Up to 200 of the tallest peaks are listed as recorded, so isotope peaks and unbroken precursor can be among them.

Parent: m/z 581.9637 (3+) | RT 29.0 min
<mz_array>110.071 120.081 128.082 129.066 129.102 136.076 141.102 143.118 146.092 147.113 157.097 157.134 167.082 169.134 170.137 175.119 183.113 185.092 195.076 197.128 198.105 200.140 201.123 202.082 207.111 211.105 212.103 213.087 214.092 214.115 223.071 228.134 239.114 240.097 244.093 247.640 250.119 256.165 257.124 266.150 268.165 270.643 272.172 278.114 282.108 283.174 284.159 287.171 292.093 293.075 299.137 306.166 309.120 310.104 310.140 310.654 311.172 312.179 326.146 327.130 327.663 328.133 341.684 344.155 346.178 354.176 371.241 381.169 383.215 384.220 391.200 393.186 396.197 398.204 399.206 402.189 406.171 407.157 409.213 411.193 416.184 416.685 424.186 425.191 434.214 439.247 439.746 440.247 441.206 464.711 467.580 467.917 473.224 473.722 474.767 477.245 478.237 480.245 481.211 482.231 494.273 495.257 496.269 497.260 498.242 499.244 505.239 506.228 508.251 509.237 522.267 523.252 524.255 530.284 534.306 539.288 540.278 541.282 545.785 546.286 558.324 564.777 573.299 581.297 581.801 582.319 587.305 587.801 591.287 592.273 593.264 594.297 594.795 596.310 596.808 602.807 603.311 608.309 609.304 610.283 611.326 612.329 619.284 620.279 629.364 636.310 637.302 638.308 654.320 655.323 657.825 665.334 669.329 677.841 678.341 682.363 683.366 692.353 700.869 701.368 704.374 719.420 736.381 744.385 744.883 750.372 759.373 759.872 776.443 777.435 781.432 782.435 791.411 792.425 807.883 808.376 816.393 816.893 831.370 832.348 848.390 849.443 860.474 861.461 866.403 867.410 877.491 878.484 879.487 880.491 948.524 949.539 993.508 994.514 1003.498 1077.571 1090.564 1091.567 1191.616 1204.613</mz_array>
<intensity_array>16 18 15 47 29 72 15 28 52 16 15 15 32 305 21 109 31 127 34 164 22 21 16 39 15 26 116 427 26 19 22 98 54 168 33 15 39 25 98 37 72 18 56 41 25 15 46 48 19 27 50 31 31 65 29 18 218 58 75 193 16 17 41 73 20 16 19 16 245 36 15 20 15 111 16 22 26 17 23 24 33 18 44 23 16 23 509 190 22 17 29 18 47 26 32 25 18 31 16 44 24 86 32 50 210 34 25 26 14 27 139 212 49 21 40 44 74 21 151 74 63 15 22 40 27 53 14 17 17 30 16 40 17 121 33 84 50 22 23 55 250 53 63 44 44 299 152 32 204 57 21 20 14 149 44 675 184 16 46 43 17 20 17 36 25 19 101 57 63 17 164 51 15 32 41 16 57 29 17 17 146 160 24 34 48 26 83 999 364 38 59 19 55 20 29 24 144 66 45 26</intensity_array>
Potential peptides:
* QQSPVNPDPVALDAHR (prob. 99%)
PTMs: none
Chemical formula: C74H118N24O25
Calculated mass: 1742.8700 Da
Intensity explained: 69%
Cleavages seen: 14 of 15
Precursor neutral mass: 1742.869 Da
Order not shown by the fragments: none
Explained peaks:
110.071	imm(H)
157.097	int. SP-28
167.082	int. SP-18
169.134	int. PV-28
170.137	int. PV-28 isotope
175.119	y1
185.092	int. SP
197.128	int. PV
212.103	int. NP
213.087	int. PD
214.092	int. PD isotope
239.114	b2-18
240.097	b2-17
257.124	b2
266.150	int. SPV-18
268.165	int. PVA
284.159	int. SPV
306.166	y5^2+
310.140	int. PDP
311.172	int. PVN
312.179	y2
326.146	b3-18
327.130	b3-17
328.133	b3-17 isotope
341.684	y6^2+
344.155	b3
383.215	y3
384.220	y3 isotope
398.204	int. SPVN
399.206	int. SPVN isotope
424.186	b4-17
425.191	b4-17 isotope
439.746	y8^2+
440.247	y8^2+ isotope
441.206	b4
467.580	y13^3+
467.917	y13^3+ isotope
480.245	int. PDPVA
481.211	y4-17
497.260	y9^2+
498.242	y4
499.244	y4 isotope
522.267	b5-18
523.252	b5-17
524.255	b5-17 isotope
540.278	b5
541.282	b5 isotope
545.785	y10^2+
546.286	y10^2+ isotope
594.297	y5-17
602.807	y11^2+
603.311	y11^2+ isotope
611.326	y5
612.329	y5 isotope
636.310	b6-18
654.320	b6
655.323	b6 isotope
665.334	y6-17
682.363	y6
683.366	y6 isotope
692.353	y13-17^2+
700.869	y13^2+
701.368	y13^2+ isotope
744.385	y14^2+
744.883	y14^2+ isotope
781.432	y7
782.435	y7 isotope
848.390	b8-18
860.474	y8-18
861.461	y8-17
866.403	b8
867.410	b8 isotope
878.484	y8
879.487	y8 isotope
880.491	y8 2nd isotope
993.508	y9
994.514	y9 isotope
1090.564	y10
1091.567	y10 isotope
1204.613	y11

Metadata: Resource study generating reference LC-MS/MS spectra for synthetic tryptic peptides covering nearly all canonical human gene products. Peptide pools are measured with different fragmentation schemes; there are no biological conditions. How were the ions fragmented? By HCD. Origin: chemical peptide synthesis.